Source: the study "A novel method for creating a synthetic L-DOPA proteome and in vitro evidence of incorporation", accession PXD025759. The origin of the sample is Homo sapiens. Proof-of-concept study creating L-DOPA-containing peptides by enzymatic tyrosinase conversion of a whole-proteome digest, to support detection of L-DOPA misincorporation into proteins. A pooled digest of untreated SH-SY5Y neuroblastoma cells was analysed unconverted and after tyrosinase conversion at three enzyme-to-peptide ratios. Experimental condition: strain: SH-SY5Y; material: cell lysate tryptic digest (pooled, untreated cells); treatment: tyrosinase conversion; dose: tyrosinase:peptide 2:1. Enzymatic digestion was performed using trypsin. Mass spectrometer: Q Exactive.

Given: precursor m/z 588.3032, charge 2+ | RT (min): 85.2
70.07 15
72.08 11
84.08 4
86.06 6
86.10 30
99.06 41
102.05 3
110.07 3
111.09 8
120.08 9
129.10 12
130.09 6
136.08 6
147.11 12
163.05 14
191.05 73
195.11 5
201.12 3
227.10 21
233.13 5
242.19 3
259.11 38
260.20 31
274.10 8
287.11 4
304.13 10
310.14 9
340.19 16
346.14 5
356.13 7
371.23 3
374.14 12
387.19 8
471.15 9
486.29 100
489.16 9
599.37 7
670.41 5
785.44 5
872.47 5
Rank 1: (carb)-M(ox)ISDAIPELK (90%)
Modified residues: carbamylation on the N-terminus and oxidation on M1
Formula: C50H86N12O18S
Monoisotopic mass: 1174.5904 Da
Matched intensity: 68%
Backbone bonds with an ion: 8 of 9
Source protein: Malate dehydrogenase, mitochondrial (MDH2, P40926)
Taxon: Homo sapiens
Order not fixed by the main ion series: P7-E8
Assignments: 70.07 [P immonium]; 84.08 [K-NH3 immonium]; 86.10 [L/I immonium]; 102.05 [E immonium]; 129.10 [y1-H2O]; 130.09 [y1-NH3]; 147.11 [y1]; 163.05 [a1]; 191.05 [b1]; 201.12 [IS internal]; 227.10 [PE internal]; 242.19 [y2-H2O]; 260.20 [y2]; 274.10 [SDA internal]; 304.13 [b2]; 340.19 [IPE internal]; 371.23 [y3-H2O]; 387.19 [ISDA internal]; 486.29 [y4]; 599.37 [y5]; 670.41 [y6]; 785.44 [y7]; 872.47 [y8]